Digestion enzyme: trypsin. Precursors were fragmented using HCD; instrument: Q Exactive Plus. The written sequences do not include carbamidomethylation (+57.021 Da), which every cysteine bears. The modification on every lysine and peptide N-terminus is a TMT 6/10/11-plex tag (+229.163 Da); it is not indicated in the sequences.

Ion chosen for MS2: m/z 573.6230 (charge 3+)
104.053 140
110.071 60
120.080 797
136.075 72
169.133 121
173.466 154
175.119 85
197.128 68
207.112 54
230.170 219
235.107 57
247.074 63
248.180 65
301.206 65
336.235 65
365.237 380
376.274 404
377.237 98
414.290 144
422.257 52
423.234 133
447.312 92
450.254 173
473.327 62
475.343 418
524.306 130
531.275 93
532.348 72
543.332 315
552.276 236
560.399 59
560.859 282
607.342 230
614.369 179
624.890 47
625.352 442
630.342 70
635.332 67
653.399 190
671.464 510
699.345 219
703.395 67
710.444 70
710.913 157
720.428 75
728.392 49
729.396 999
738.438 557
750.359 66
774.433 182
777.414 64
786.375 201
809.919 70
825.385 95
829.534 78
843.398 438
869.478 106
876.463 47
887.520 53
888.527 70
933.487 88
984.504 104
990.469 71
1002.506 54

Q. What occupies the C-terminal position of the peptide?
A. R, arginine.

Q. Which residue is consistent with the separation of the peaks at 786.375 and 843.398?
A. The difference is 57.023, which corresponds to glycine (G), residue mass 57.021.

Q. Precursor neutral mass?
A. It comes to 1717.847 Da, via (m/z − 1.00728) × 3.

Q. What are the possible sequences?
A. AIEADFGSFETFR
Match probability: 0.99

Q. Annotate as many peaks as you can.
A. 175.119 y1, 423.234 y3, 552.276 y4, 699.345 y5, 786.375 y6, 843.398 y7, 990.469 y8, 301.206 b1, 414.290 b2, 543.332 b3, 614.369 b4, 729.396 b5, 876.463 b6, 933.487 b7, 825.385 y7-H2O, 1002.506 b8-H2O, 120.080 imm(F), 230.170 tag ion

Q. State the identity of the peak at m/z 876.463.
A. You are looking at b6 at m/z 876.463, which corresponds to the first 6 residues (AIEADF), charge 1+.